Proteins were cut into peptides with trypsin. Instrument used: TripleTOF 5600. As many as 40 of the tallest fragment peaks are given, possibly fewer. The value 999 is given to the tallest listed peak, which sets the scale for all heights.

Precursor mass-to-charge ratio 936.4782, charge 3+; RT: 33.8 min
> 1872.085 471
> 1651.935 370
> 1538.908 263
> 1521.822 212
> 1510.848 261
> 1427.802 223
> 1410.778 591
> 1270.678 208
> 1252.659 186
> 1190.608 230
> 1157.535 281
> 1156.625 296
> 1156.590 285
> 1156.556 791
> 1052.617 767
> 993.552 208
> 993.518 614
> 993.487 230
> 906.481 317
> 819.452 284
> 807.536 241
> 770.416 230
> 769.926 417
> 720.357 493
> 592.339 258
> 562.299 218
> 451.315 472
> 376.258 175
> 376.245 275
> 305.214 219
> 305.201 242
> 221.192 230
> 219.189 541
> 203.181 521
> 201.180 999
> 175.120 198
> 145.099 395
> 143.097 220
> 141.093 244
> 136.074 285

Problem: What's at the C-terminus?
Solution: Arginine, written R.

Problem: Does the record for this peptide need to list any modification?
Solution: Yes (an iTRAQ 8-plex tag on the N-terminus and an iTRAQ 8-plex tag on K2).

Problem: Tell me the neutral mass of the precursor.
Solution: Mass (neutral) 2806.413 Da, computed as (m/z − 1.00728) × 3.

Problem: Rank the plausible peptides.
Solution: [iTRAQ8plex]-AK[iTRAQ8plex]EDMLNQLYSSVSAQSTAR
ID confidence: firm, 99%

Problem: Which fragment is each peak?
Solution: {"136.07": "Y immonium", "175.12": "y1", "305.21": "cleaved tag", "376.25": "b1", "562.30": "y5", "592.34": "b5 2+", "720.36": "y7", "769.93": "b8 2+", "906.48": "y9", "993.49": "y10", "1052.62": "b4", "1156.56": "y11", "1410.78": "b7", "1521.82": "b8-NH3", "1651.94": "b9"}